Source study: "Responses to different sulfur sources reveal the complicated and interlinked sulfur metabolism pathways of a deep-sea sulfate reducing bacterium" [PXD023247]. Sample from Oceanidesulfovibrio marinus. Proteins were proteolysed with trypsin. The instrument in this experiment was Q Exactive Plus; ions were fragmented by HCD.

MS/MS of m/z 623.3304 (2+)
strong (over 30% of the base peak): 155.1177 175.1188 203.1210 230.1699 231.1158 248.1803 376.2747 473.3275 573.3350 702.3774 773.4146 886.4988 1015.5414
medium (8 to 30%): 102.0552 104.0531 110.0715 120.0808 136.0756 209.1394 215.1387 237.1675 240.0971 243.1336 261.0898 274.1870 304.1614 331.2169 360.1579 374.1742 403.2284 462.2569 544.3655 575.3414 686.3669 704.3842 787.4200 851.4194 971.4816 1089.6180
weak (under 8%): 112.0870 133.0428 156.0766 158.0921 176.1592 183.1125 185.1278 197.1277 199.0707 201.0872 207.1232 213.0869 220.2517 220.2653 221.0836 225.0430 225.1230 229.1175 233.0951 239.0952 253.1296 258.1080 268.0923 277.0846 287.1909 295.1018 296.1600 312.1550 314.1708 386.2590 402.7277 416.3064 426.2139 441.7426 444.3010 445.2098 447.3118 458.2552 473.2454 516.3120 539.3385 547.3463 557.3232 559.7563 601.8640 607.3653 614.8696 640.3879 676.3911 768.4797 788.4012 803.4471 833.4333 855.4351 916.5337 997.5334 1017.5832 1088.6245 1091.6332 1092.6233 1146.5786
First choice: VMELAEGLVER
Posterior probability: 99%
PTMs: none; Theoretical neutral mass: 1244.6435 Da; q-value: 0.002; From protein: Aspartate--tRNA(Asp/Asn) ligase (aspS, A0A6P1ZJT6); Protein's organism: Oceanidesulfovibrio marinus; Measured neutral mass: 1244.646 Da
Fragment matches: Imm-E (102.0552), Imm-M (104.0531), Imm-R-NH3 (112.0870), y1-NH3 (158.0921), y1 (175.1188), a2 (203.1210), b2 (231.1158), int(AEG-H2O) (240.0971), int(AEG) (258.1080), int(ELA-H2O) (296.1600), y2 (304.1614), int(ELA) (314.1708), b3 (360.1579), int(MEL) (374.1742), y3 (403.2284), int(MELA) (445.2098), b4 (473.2454), y4 (516.3120), y5 (573.3350), y6 (702.3774), y7 (773.4146), y8 (886.4988), y9-H2O (997.5334), y9 (1015.5414), y10 (1146.5786)